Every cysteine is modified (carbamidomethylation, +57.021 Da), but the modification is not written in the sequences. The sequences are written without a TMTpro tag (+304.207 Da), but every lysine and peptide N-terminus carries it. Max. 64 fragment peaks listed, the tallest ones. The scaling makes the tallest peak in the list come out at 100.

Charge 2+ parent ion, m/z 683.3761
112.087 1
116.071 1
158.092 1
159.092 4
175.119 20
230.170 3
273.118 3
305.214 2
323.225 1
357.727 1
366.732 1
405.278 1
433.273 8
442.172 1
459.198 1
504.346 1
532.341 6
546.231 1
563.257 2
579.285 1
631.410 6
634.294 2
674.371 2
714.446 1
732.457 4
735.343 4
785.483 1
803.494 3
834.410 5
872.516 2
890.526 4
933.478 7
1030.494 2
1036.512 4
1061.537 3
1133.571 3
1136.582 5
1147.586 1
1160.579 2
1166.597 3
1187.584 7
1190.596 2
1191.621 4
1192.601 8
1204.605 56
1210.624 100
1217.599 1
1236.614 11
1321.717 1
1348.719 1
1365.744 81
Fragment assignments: 175.119 is y1; 563.257 is y4; 634.294 is y5; 735.343 is y6; 834.410 is y7; 933.478 is y8; 433.273 is b1; 532.341 is b2; 631.410 is b3; 732.457 is b4; 803.494 is b5; 890.526 is b6; 1191.621 is b8; 158.092 is y1-NH3; 273.118 is y2-NH3; 459.198 is y3-NH3; 546.231 is y4-NH3; 714.446 is b4-H2O; 785.483 is b5-H2O; 872.516 is b6-H2O; 405.278 is a1; 504.346 is a2; 674.371 is prec-H2O²⁺; 1365.744 is prec; 112.087 is Imm-R-NH3; 159.092 is Imm-W; 305.214 is whole tag
Putative peptide: QVVTASWDR (confidence 99%)
PTMs: only the fixed ones
Chemical formula: C54[13C]7H97N15[15N]2O18
Theoretical neutral mass: 1364.7373 Da
Bonds covered: 7 of 8
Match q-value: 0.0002
Source protein: WD repeat-containing protein 37 (Wdr37, A0ABK0LE87)
Position in protein: 297-305
Species: Rattus norvegicus
Measured neutral mass: 1364.738 Da

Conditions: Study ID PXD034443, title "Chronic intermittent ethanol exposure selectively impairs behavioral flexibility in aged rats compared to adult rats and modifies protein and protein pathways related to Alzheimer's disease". Origin (species): Rattus norvegicus. Experimental condition: material: hippocampus; time: young adult (8 weeks old at start); tmt mix: ethanol gavage and water gavage rats; fraction: 1. Digested with trypsin. Mass spectrometer: Q Exactive HF.